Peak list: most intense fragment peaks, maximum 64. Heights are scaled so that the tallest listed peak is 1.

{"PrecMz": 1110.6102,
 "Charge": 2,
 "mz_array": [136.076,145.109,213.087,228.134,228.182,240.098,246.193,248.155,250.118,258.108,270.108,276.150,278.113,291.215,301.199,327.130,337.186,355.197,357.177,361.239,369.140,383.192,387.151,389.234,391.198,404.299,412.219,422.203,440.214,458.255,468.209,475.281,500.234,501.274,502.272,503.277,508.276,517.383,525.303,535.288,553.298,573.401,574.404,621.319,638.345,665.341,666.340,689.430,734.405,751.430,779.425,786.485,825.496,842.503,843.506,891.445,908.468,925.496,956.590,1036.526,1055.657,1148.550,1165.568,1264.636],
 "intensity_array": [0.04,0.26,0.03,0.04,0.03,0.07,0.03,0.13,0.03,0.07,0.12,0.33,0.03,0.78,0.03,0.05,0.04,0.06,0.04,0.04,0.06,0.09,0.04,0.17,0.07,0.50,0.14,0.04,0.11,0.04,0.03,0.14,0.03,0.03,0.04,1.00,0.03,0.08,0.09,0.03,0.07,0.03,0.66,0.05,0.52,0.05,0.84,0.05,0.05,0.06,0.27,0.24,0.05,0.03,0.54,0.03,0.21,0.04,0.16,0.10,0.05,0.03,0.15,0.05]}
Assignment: [+144.1021]-MLNYIEQEVIGPDGLIK[+144.1021]
Estimated confidence: 99%
Protein match: Ropporin-1 (Ropn1, Q9ESG2)
Position in protein: 183-199
Species: Mus musculus
Observed mass: 2219.206 Da
Peak identities: 503.277 b(3) | 666.340 b(4) | 291.215 y(1) | 574.404 y(4) | 843.506 y(7) | 638.345 a(4) | 404.299 y(2) | 276.150 b(1) | 779.425 b(5) | 145.109 intact tag | 786.485 y(6) | 908.468 b(6) | 389.234 b(2) | 956.590 y(8) | 1165.568 b(8) | 475.281 a(3) | 248.155 a(1) | 270.108 int(GPD) | 1036.526 b(7) | 383.192 int(IGPD) | 517.383 y(3) | 391.198 int(LNY) | 258.108 int(EQ) | 240.098 int(EQ-H2O) | 369.140 int(EQE-H2O) | 751.430 a(5) | 825.496 y(7)-H2O | 1055.657 y(9) | 1264.636 b(9) | 327.130 int(GPDG) | 689.430 y(5) | 387.151 int(EQE) | 228.134 int(LN) | 357.177 int(QEV) | 361.239 a(2) | 136.076 imm. Y | 213.087 int(PD) | 891.445 b(6)-NH3 | 278.113 int(NY) | 1148.550 b(8)-NH3 | 250.118 int(NY-CO) | 500.234 int(IEQE)

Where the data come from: Biological source: Mus musculus. The protease used was trypsin. The experiment used Q Exactive as its mass spectrometer.